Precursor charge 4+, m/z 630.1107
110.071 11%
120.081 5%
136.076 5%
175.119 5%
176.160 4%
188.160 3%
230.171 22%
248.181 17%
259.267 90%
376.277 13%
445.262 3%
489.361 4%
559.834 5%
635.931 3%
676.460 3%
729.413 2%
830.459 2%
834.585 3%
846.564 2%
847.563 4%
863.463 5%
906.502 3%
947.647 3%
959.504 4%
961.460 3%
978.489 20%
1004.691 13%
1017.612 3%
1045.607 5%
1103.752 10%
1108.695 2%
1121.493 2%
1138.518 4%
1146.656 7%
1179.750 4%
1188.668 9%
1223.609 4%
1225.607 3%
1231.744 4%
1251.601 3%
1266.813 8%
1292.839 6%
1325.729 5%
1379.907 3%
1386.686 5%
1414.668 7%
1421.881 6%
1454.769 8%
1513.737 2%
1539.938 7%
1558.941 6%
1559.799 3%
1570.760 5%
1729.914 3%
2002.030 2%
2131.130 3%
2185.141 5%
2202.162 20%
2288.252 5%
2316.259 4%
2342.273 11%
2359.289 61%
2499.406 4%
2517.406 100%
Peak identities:
y(1)	376.277
y(3)	834.585
y(5)	1004.691
y(6)	1103.752
y(7)	1266.813
y(8)	1379.907
y(9)	1539.938
b(2)	445.262
b(5)	863.463
b(6)	978.489
b(7)	1138.518
b(8)	1251.601
b(9)	1414.668
b(10)	1513.737
b(11)	1570.760
b(6)-NH3	961.460
b(7)-NH3	1121.493
a(8)	1223.609
parent	2517.406
immonium F	120.081
immonium Y	136.076
whole tag	230.171
Call: [TMT6plex]-TNFRDDC[Carbamidomethyl]LYVGITK[TMT6plex]K[TMT6plex] (high)
Calculated monoisotopic mass: 2516.4030 Da | Explained intensity: 41% | Backbone bonds with an ion: 10 of 14 | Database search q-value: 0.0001 | From protein: NAD kinase 2 (nadK2, O34934) | Taxon: Bacillus subtilis | Observed mass: 2516.414 Da | Order taken from the database: T1-N2, F3-D5, T13-K14

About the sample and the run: The analysed material came from Bacillus subtilis PY79. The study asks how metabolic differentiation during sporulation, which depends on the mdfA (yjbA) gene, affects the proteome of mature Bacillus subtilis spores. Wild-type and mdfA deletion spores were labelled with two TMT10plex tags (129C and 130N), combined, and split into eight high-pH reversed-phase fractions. Conditions of this sample: strain: PY79; material: mature spores; extract: high pH reversed-phase peptide fraction; fraction: 6. The digestion used trypsin. Instrument used: Orbitrap Fusion.